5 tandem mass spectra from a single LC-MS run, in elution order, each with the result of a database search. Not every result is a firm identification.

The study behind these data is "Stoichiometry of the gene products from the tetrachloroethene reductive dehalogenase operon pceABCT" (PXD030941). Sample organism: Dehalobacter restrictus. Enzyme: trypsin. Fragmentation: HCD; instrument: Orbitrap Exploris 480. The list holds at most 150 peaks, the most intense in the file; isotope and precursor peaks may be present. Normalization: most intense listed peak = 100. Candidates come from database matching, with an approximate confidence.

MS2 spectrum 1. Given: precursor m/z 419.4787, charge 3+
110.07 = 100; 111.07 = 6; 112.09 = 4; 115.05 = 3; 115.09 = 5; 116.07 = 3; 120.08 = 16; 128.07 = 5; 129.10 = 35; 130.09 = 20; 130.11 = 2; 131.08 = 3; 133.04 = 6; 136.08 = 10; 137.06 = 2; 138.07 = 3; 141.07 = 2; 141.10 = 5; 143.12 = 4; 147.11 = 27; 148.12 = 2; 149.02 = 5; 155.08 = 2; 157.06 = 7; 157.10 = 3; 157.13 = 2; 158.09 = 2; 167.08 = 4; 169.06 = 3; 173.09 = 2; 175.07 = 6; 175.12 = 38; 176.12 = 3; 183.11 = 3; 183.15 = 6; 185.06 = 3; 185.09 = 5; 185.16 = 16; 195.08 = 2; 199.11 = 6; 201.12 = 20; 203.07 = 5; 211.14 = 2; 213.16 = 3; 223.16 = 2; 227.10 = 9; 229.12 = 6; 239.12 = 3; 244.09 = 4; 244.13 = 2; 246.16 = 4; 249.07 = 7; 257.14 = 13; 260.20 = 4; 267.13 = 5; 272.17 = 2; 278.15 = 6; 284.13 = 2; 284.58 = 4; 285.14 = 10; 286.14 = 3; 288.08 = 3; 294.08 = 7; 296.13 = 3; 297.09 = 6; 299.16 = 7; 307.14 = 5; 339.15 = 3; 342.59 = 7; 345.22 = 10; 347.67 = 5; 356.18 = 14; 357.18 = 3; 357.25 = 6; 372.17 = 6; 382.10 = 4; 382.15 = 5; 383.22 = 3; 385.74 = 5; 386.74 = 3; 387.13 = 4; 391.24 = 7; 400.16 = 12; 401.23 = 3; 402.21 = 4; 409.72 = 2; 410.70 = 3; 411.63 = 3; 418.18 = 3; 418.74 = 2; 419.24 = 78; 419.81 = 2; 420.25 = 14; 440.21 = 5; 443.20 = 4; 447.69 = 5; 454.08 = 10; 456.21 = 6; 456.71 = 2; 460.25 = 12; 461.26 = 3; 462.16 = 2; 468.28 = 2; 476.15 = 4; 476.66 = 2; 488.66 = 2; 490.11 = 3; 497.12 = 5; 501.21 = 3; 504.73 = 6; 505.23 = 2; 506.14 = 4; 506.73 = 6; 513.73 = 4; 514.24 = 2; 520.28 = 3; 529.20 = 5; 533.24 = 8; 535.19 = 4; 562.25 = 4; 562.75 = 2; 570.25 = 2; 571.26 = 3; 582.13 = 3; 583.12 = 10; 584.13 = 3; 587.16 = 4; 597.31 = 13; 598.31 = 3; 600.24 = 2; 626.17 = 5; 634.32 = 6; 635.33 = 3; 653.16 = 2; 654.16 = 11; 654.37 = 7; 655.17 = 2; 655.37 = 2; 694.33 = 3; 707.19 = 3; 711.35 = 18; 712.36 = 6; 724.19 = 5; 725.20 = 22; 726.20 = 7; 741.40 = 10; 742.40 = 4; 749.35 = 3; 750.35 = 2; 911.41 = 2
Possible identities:
#1 HFDEAAPEC[Carbamidomethyl]K with an iron(III) ion in place of three protons (+52.911 Da); the site is not settled, probability 90%
Organism: Dehalobacter restrictus
Labelled peaks:
imm H: 110.07
imm H M+1: 111.07
imm F: 120.08
y1-H2O: 129.10
y1-NH3: 130.09
y1-H2O M+1: 130.11
imm C(cam): 133.04
y1: 147.11
y1 M+1: 148.12
a2: 257.14
y4^2: 267.13
b2: 285.14
b2 M+1: 286.14
y2: 307.14
a3: 372.17
b3-H2O: 382.15
PEC[Carbamidomethyl] internal: 387.13
b3: 400.16
y3-H2O: 418.18
y4: 533.24
b4: 582.13
b5: 653.16
b6: 724.19

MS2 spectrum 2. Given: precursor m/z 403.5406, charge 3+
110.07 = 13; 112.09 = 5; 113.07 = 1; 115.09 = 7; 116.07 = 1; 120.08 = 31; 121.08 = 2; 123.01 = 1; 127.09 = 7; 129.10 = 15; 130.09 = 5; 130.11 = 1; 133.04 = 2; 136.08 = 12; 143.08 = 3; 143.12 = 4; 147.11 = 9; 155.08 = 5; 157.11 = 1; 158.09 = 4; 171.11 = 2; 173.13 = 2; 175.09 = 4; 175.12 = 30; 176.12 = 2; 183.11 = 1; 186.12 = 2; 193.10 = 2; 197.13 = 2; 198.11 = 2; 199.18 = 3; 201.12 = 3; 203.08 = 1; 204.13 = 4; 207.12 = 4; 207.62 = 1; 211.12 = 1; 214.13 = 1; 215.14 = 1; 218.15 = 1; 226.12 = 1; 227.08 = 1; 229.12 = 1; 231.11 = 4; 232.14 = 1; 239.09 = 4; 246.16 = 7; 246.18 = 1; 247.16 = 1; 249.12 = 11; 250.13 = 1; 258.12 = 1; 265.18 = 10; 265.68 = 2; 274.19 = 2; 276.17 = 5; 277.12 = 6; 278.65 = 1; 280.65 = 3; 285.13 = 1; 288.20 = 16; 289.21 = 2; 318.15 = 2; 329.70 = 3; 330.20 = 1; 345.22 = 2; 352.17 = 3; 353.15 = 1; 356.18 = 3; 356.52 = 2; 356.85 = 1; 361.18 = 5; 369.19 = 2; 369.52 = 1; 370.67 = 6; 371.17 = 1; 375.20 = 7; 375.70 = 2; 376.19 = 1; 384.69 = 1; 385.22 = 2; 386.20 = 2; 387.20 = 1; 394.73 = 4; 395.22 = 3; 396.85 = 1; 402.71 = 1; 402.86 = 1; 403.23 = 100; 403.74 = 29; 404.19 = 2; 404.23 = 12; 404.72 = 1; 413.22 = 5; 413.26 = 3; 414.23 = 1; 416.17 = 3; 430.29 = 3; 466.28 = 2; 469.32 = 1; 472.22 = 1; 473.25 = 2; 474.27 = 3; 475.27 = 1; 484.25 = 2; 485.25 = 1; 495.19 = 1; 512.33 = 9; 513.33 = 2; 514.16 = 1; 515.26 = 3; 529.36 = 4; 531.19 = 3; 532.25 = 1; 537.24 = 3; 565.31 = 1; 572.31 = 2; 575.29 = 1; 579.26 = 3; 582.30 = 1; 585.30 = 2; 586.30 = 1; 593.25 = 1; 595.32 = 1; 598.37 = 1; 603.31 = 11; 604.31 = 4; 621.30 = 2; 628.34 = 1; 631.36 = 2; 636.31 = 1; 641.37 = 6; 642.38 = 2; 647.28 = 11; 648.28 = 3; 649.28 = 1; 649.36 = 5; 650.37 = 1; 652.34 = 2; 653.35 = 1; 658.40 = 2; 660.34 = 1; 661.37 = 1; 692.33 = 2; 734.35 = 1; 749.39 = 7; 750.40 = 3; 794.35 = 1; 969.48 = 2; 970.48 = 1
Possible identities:
#1 AAPGYPGEYRK, probability 80%
Labelled peaks:
imm R-NH3: 112.09
a2: 115.09
y1-H2O: 129.10
y1-NH3: 130.09
y1-H2O M+1: 130.11
imm Y: 136.08
b2: 143.08
y1: 147.11
y9^3: 356.18
y9^3 M+1: 356.52
y9^3 M+2: 356.85
y6^2: 375.20
y6^2 M+1: 375.70
y3: 466.28
y4: 595.32
y5: 652.34
y5 M+1: 653.35
y6: 749.39
y6 M+1: 750.40
y8: 969.48
y8 M+1: 970.48

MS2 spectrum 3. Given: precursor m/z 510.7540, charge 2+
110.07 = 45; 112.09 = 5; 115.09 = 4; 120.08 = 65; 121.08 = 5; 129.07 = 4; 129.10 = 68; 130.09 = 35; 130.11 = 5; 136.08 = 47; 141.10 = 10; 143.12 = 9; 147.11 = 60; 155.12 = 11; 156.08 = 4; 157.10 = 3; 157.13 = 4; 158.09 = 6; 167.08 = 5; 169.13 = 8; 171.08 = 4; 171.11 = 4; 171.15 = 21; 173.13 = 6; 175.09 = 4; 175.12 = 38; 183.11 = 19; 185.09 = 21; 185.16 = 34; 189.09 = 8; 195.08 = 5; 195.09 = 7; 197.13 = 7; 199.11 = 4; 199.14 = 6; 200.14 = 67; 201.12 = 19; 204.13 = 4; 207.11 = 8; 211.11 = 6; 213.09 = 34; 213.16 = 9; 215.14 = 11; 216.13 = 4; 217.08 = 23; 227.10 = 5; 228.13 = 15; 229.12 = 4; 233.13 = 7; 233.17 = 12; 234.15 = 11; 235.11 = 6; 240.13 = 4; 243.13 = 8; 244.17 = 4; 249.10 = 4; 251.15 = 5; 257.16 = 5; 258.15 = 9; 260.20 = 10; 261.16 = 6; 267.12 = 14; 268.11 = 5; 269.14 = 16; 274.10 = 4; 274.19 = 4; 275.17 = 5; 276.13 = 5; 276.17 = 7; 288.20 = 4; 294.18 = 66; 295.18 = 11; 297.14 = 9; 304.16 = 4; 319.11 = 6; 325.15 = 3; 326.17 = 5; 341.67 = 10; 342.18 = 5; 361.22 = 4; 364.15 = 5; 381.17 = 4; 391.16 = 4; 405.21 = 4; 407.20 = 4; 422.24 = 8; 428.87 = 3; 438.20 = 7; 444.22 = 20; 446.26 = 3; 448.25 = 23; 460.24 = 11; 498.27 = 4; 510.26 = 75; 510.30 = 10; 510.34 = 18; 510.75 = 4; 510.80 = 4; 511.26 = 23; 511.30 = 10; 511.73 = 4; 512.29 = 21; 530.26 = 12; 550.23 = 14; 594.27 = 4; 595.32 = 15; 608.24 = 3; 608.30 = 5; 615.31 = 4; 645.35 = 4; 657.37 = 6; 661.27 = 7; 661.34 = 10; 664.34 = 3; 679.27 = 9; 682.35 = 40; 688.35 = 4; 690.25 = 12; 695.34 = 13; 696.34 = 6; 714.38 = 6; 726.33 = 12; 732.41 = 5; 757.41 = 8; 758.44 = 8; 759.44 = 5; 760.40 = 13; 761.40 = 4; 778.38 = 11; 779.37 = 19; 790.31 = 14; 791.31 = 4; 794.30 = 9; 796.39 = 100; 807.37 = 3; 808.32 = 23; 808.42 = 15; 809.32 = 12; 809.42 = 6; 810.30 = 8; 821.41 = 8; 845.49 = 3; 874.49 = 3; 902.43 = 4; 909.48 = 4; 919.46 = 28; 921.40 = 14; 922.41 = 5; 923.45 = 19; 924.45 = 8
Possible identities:
#1 PDLSGEFQK, probability 99%
Formula: C45H69N11O16; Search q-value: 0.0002; Organism: Dehalobacter restrictus; Peptide ends: one end was not made by the enzyme
Labelled peaks:
imm F: 120.08
imm F M+1: 121.08
y1-H2O: 129.10
y1-NH3: 130.09
y1-H2O M+1: 130.11
y1: 147.11
a2: 185.09
b2-H2O: 195.08
b2: 213.09
y2-H2O: 257.16
y2-NH3: 258.15
y2: 275.17
b3: 326.17
y3-NH3: 405.21
y3: 422.24
precursor^2: 510.75
y5: 608.30
y6: 695.34
y6 M+1: 696.34
y7: 808.42
y7 M+1: 809.42
y8: 923.45
y8 M+1: 924.45

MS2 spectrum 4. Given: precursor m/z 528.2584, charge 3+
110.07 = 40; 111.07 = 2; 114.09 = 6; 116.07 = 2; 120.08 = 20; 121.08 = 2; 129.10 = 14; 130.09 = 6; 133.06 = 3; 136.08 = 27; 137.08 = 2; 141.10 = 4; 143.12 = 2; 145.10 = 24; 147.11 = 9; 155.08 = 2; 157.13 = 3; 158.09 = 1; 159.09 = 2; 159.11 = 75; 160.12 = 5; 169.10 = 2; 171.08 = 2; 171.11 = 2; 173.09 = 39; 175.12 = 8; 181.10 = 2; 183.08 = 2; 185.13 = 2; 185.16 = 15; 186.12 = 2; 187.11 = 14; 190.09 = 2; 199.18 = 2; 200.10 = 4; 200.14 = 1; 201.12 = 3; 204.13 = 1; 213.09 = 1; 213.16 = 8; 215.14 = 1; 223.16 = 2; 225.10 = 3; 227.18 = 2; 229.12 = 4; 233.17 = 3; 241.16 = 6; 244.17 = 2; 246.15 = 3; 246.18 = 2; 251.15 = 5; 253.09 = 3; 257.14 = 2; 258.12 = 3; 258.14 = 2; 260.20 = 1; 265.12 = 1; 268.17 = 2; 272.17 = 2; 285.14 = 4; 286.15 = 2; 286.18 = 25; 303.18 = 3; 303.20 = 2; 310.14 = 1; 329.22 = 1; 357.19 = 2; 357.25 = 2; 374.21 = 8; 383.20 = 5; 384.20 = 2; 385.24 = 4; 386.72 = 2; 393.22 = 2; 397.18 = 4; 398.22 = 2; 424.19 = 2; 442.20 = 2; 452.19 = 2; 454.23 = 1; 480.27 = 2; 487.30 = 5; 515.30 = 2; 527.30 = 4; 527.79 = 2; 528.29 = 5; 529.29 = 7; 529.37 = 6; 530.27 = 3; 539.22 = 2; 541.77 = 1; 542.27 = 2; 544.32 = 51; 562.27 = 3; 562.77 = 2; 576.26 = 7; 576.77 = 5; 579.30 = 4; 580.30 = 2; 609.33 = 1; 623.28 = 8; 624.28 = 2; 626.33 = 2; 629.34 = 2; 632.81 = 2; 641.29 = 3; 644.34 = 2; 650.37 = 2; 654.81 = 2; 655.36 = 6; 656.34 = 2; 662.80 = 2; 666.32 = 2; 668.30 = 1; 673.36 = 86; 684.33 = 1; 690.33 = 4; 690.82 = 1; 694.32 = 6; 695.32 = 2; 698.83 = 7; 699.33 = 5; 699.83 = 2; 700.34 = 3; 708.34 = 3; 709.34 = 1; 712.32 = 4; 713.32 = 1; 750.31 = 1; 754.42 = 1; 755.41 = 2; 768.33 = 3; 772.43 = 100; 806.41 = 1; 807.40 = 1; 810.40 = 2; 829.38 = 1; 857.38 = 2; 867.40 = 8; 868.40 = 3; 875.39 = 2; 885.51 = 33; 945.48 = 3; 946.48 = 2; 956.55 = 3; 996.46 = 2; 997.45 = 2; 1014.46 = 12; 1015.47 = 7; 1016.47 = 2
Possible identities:
#1 SVAQDHSTQVFHLN, probability 90%
Formula: C68H103N21O23; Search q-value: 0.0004; Organism: Dehalobacter restrictus; Peptide ends: one end was not made by the enzyme
Labelled peaks:
imm H: 110.07
imm H M+1: 111.07
imm F: 120.08
imm F M+1: 121.08
y1: 133.06
a2: 159.11
a2 M+1: 160.12
b2-H2O: 169.10
b2: 187.11
y2-NH3: 229.12
y2: 246.15
b3: 258.14
y3: 383.20
VFH internal: 384.20
FHL internal: 398.22
AQDH internal: 452.19
y4: 530.27
y9^2: 541.77
y5: 629.34
y11-NH3^2: 654.81
y12-NH3^2: 690.33
y12-NH3^2 M+1: 690.82
y12^2: 698.83
y12^2 M+1: 699.33
y12^2 M+2: 699.83
y12^2 M+3: 700.34
y8: 945.48
y8 M+1: 946.48

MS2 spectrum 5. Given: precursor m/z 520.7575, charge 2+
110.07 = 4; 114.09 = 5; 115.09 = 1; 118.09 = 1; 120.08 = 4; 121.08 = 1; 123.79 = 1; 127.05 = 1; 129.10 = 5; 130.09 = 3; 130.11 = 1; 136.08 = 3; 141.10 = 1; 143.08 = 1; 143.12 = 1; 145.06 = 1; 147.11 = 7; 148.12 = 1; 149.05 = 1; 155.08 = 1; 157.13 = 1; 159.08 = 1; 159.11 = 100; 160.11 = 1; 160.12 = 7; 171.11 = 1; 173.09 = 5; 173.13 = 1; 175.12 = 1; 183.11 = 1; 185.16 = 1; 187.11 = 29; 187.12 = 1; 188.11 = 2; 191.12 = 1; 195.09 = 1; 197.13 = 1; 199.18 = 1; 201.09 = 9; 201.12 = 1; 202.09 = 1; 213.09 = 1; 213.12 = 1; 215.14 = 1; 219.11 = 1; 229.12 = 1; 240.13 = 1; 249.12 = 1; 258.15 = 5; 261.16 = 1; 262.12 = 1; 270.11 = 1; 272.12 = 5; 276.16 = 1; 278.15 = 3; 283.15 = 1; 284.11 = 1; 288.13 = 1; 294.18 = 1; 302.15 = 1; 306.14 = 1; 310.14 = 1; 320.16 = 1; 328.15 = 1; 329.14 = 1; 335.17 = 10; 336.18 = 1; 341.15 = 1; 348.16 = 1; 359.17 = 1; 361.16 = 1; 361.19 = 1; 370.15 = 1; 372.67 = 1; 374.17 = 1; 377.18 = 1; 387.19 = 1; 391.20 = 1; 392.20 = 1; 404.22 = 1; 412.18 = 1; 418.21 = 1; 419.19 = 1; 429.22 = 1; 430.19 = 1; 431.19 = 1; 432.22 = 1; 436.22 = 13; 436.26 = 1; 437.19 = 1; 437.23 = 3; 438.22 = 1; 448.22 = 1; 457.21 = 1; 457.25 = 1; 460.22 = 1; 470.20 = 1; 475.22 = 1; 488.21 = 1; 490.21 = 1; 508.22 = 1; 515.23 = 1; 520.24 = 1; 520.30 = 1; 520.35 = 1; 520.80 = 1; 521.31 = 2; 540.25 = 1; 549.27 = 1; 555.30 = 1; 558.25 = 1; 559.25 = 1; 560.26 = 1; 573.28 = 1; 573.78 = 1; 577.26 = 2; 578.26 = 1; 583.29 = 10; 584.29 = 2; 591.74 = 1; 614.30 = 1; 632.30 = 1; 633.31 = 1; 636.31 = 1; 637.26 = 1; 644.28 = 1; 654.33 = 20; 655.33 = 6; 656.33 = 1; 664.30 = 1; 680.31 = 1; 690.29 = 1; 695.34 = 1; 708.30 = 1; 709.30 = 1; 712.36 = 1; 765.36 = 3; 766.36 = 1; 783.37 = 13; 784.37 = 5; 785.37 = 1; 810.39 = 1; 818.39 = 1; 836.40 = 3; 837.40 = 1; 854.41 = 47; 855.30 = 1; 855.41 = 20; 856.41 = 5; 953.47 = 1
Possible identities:
#1 SVAEAFTGMK, probability 99%
Formula: C45H73N11O15S; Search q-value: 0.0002; Organism: Dehalobacter restrictus; Peptide ends: one end was not made by the enzyme
Labelled peaks:
imm F: 120.08
imm F M+1: 121.08
y1-H2O: 129.10
y1-NH3: 130.09
y1-H2O M+1: 130.11
VA-CO internal: 143.12
y1: 147.11
y1 M+1: 148.12
TG internal: 159.08
a2: 159.11
a2 M+1: 160.12
VA internal: 171.11
AE-CO internal: 173.09
b2: 187.11
b2 M+1: 188.11
AF-CO internal: 191.12
AE internal: 201.09
AE internal M+1: 202.09
AF internal: 219.11
b3-H2O: 240.13
FT internal: 249.12
b3: 258.15
AEA internal: 272.12
y2: 278.15
y5-H2O^2: 283.15
FTG-H2O internal: 288.13
AFT-H2O internal: 302.15
FTG internal: 306.14
AFT internal: 320.16
y3: 335.17
y3 M+1: 336.18
EAF internal: 348.16
AFTG internal: 377.18
b4: 387.19
y4-H2O: 418.21
y4-NH3: 419.19
y4: 436.22
y4 M+1: 437.23
y5: 583.29
y5 M+1: 584.29
y6-H2O: 636.31
y6: 654.33
y6 M+1: 655.33
y6 M+2: 656.33
y7-H2O: 765.36
y7-H2O M+1: 766.36
y7: 783.37
y7 M+1: 784.37
y7 M+2: 785.37
y8-H2O: 836.40
y8-H2O M+1: 837.40
y8: 854.41
y8 M+1: 855.41
y8 M+2: 856.41
y9: 953.47